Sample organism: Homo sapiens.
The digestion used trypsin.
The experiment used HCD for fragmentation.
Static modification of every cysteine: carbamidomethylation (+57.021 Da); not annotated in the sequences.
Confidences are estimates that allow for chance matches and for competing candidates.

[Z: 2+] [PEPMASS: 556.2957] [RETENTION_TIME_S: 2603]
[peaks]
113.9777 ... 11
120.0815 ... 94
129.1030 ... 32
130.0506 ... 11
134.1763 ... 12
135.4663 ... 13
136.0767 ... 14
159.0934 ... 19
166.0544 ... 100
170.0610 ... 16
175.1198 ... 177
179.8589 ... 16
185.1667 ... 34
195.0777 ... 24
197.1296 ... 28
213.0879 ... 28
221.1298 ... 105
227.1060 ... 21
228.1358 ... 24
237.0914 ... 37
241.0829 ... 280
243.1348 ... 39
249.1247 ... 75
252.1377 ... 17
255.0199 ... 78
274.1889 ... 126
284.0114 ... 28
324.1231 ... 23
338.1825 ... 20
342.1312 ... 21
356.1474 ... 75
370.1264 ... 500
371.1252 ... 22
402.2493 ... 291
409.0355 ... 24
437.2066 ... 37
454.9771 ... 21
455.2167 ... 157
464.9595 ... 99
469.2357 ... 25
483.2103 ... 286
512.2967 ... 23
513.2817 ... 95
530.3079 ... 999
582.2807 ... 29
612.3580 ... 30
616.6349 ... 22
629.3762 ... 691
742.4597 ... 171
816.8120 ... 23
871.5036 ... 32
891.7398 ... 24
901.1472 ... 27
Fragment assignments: 175.1198 (y1) | 213.0879 (a2) | 228.1358 (int. VQ) | 241.0829 (b2) | 243.1348 (int. EL) | 274.1889 (y2) | 342.1312 (a3) | 370.1264 (b3) | 402.2493 (y3) | 455.2167 (a4) | 483.2103 (b4) | 512.2967 (y4-H2O) | 513.2817 (y4-NH3) | 530.3079 (y4) | 582.2807 (b5) | 629.3762 (y5) | 742.4597 (y6) | 871.5036 (y7)
First choice: (pyro)-QEELVQQVR (very strong, 99%)
Elemental formula: C47H78N14O17
Explained intensity: 76%
Protein match: Methyl-CpG-binding domain protein 3 (MBD3, O95983)
Residues: 228-236
Organism: Homo sapiens
Neutral mass: 1110.577 Da